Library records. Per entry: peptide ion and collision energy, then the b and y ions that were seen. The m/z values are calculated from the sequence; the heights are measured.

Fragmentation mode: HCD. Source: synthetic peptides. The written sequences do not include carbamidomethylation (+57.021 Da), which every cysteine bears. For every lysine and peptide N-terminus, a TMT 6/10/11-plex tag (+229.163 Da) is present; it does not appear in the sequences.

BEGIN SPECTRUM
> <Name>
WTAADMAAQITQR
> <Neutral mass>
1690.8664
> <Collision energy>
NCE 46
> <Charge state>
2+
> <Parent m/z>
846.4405
peak_mz    intensity  ion
175.119    100        y(1)
303.178    16         y(2)
394.225    4          y(7)(2+)
404.225    13         y(3)
416.250    55         b(1)
517.297    40         b(2)
588.334    24         b(3)
645.368    3          y(5)
659.371    13         b(4)
716.405    4          y(6)
774.398    89         b(5)
787.442    3          y(7)
905.439    20         b(6)
918.483    17         y(8)
976.476    15         b(7)
1033.510   3          y(9)
1047.513   5          b(8)
1175.572   4          b(9)
1276.631   2          y(12)
END SPECTRUM

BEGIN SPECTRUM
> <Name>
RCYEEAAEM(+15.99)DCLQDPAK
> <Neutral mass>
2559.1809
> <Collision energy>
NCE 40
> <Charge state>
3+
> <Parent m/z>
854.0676
peak_mz    intensity  ion
272.686    6          y(3)(2+)
355.186    1          b(3)(2+)
376.276    37         y(1)
386.271    3          b(1)
419.708    6          b(4)(2+)
447.313    18         y(2)
484.229    17         b(5)(2+)
519.747    12         b(6)(2+)
544.366    100        y(3)
555.266    14         b(7)(2+)
619.787    23         b(8)(2+)
659.393    14         y(4)
661.818    3          y(9)(2+)
693.305    3          b(9)(2+)
750.818    6          b(10)(2+)
787.451    7          y(5)
830.834    3          b(11)(2+)
838.408    5          b(4)
900.535    3          y(6)
967.451    12         b(5)
1038.488   7          b(6)
1060.566   2          y(7)
1109.525   6          b(7)
1238.567   9          b(8)
END SPECTRUM

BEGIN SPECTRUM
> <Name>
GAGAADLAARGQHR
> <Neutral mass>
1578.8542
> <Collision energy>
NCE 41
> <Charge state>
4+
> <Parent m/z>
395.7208
peak_mz    intensity  ion
175.119    52         y(1)
287.192    14         b(1)
312.178    4          y(2)
358.229    32         b(2)
362.702    13         y(6)(2+)
398.220    48         y(7)(2+)
415.250    100        b(3)
454.762    39         y(8)(2+)
486.287    73         b(4)
497.258    21         y(4)
512.276    21         y(9)(2+)
547.794    7          y(10)(2+)
557.324    13         b(5)
672.351    23         b(6)
END SPECTRUM

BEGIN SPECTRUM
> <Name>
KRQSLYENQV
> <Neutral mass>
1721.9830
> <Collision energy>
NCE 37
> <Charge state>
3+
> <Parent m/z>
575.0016
peak_mz    intensity  ion
118.086    10         y(1)
246.145    3          y(2)
372.268    2          b(2)(2+)
436.298    2          b(3)(2+)
479.814    6          b(4)(2+)
536.356    17         b(5)(2+)
617.887    35         b(6)(2+)
682.409    81         b(7)(2+)
739.430    100        b(8)(2+)
803.459    14         b(9)(2+)
END SPECTRUM

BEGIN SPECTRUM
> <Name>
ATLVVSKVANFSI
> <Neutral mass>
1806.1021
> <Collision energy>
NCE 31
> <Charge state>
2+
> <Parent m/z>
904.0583
peak_mz    intensity  ion
301.207    33         b(1)
402.255    33         b(2)
515.339    44         b(3)
579.387    33         b(7)(2+)
614.407    56         b(4)
628.921    56         b(8)(2+)
664.439    67         b(9)(2+)
713.476    33         b(5)
721.461    100        b(10)(2+)
794.995    100        b(11)(2+)
838.511    78         b(12)(2+)
1094.641   22         y(8)
1193.709   22         y(9)
END SPECTRUM

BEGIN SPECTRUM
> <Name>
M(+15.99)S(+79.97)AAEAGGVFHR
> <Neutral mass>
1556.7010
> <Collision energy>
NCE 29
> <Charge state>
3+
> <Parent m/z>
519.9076
peak_mz    intensity  ion
156.593    2          y(2)(2+)
175.119    24         y(1)
230.127    11         y(3)(2+)
279.661    8          y(4)(2+)
308.172    16         y(5)(2+)
312.178    14         y(2)
336.682    33         y(6)(2+)
372.201    49         y(7)(2+)
377.206    2          b(1)
436.722    11         y(8)(2+)
459.246    57         y(3)
544.204    5          b(2)
558.315    13         y(4)
615.241    19         b(3)
615.336    32         y(5)
672.358    100        y(6)
686.278    47         b(4)
743.395    58         y(7)
815.321    36         b(5)
872.437    17         y(8)
886.358    5          b(6)
1000.401   7          b(8)
END SPECTRUM

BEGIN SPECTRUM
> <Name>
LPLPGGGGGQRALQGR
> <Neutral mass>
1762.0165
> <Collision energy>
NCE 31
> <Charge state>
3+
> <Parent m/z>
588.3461
peak_mz    intensity  ion
175.119    4          y(1)
232.140    2          y(2)
343.254    39         b(1)
360.199    1          y(3)
440.307    1          b(2)
473.283    1          y(4)
544.320    4          y(5)
553.391    15         b(3)
605.824    14         y(13)(2+)
610.359    2          b(11)(2+)
645.878    1          b(12)(2+)
662.366    2          y(14)(2+)
710.892    100        y(15)(2+)
766.449    5          b(14)(2+)
794.960    5          b(15)(2+)
END SPECTRUM

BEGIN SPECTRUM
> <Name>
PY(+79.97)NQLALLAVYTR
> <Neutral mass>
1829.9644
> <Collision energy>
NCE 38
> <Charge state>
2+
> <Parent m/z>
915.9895
peak_mz    intensity  ion
175.119    100        y(1)
276.167    25         y(2)
327.223    4          b(1)
439.230    56         y(3)
538.298    35         y(4)
570.253    20         b(2)
609.336    54         y(5)
684.296    32         b(3)
722.420    40         y(6)
812.354    69         b(4)
835.504    38         y(7)
906.541    61         y(8)
925.438    45         b(5)
996.475    81         b(6)
1019.625   33         y(9)
1109.559   50         b(7)
1147.683   20         y(10)
1222.643   29         b(8)
1261.726   18         y(11)
1293.681   25         b(9)
1392.749   11         b(10)
1504.756   10         y(12)
END SPECTRUM

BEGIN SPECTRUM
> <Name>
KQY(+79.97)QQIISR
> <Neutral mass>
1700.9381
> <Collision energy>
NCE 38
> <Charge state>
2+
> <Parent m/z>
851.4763
peak_mz    intensity  ion
175.119    72         y(1)
262.151    54         y(2)
375.235    40         y(3)
488.319    20         y(4)
543.791    13         b(4)(2+)
587.428    52         b(1)
607.820    100        b(5)(2+)
616.378    12         y(5)
664.362    74         b(6)(2+)
715.487    12         b(2)
720.904    43         b(7)(2+)
744.436    12         y(6)
764.420    19         b(8)(2+)
958.516    5          b(3)
987.466    12         y(7)
1086.575   12         b(4)
1115.525   13         y(8)
1214.634   21         b(5)
1327.718   16         b(6)
1440.802   10         b(7)
1527.834   29         b(8)
END SPECTRUM

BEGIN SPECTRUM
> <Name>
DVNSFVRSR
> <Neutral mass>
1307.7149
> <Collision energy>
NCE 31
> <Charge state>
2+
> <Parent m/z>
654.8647
peak_mz    intensity  ion
175.119    30         y(1)
262.151    15         y(2)
345.197    63         b(1)
418.252    3          y(3)
433.236    5          y(7)(2+)
444.266    12         b(2)
482.770    100        y(8)(2+)
517.320    3          y(4)
524.293    27         b(7)(2+)
558.308    17         b(3)
567.809    31         b(8)(2+)
645.341    43         b(4)
664.389    5          y(5)
751.421    9          y(6)
792.409    28         b(5)
865.464    15         y(7)
891.477    27         b(6)
964.532    43         y(8)
1047.578   12         b(7)
END SPECTRUM

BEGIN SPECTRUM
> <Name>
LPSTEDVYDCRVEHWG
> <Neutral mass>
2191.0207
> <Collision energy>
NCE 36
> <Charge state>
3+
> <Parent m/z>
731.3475
peak_mz    intensity  ion
262.119    26         y(2)
343.254    100        b(1)
399.178    12         y(3)
440.307    2          b(2)
472.214    11         y(7)(2+)
527.339    15         b(3)
528.220    2          y(4)
529.727    1          y(8)(2+)
611.259    2          y(9)(2+)
628.387    14         b(4)
660.793    3          y(10)(2+)
757.429    9          b(5)
783.390    11         y(6)
832.911    5          b(12)(2+)
872.456    56         b(6)
897.432    42         b(13)(2+)
925.394    2          y(15)(2+)
943.420    15         y(7)
965.962    23         b(14)(2+)
971.525    10         b(7)
1058.447   11         y(8)
1134.588   2          b(8)
1221.511   11         y(9)
1249.615   11         b(9)
1320.579   2          y(10)
1435.606   2          y(11)
END SPECTRUM

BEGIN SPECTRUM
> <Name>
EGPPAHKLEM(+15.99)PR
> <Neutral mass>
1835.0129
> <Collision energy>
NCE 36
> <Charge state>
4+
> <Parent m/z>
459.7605
peak_mz    intensity  ion
175.119    3          y(1)
272.172    4          y(2)
359.213    10         b(1)
385.888    4          y(7)(3+)
392.569    12         b(7)(3+)
409.722    6          b(6)(2+)
416.234    100        b(2)
419.207    2          y(3)
430.264    4          b(8)(3+)
473.278    4          b(9)(3+)
474.269    1          y(10)(3+)
509.799    12         y(6)(2+)
513.287    11         b(3)
548.250    2          y(4)
578.329    12         y(7)(2+)
610.340    1          b(4)
613.847    7          y(8)(2+)
661.334    5          y(5)
662.374    8          y(9)(2+)
681.377    33         b(5)
END SPECTRUM

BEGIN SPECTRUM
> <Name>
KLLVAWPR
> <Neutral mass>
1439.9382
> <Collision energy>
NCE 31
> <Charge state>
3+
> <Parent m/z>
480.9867
peak_mz    intensity  ion
175.119    21         y(1)
272.172    10         y(2)
294.218    29         b(1)(2+)
350.760    32         b(2)(2+)
407.302    55         b(3)(2+)
456.836    39         b(4)(2+)
458.251    6          y(3)
492.355    100        b(5)(2+)
529.288    19         y(4)
585.394    47         b(6)(2+)
587.428    2          b(1)
628.357    31         y(5)
633.921    6          b(7)(2+)
700.512    1          b(2)
741.441    16         y(6)
813.596    2          b(3)
854.525    17         y(7)
912.665    2          b(4)
983.702    10         b(5)
END SPECTRUM

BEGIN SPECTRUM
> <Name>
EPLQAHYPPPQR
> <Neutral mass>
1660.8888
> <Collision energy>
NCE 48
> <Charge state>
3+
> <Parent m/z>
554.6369
peak_mz    intensity  ion
175.119    47         y(1)
200.619    1          y(3)(2+)
249.145    8          y(4)(2+)
297.672    3          y(5)(2+)
303.178    3          y(2)
359.213    100        b(1)
400.230    27         y(3)
453.256    5          b(6)(2+)
456.266    44         b(2)
497.283    44         y(4)
534.787    1          b(7)(2+)
569.350    57         b(3)
594.336    60         y(5)
697.408    69         b(4)
757.399    8          y(6)
768.445    28         b(5)
894.458    1          y(7)
965.495    1          y(8)
END SPECTRUM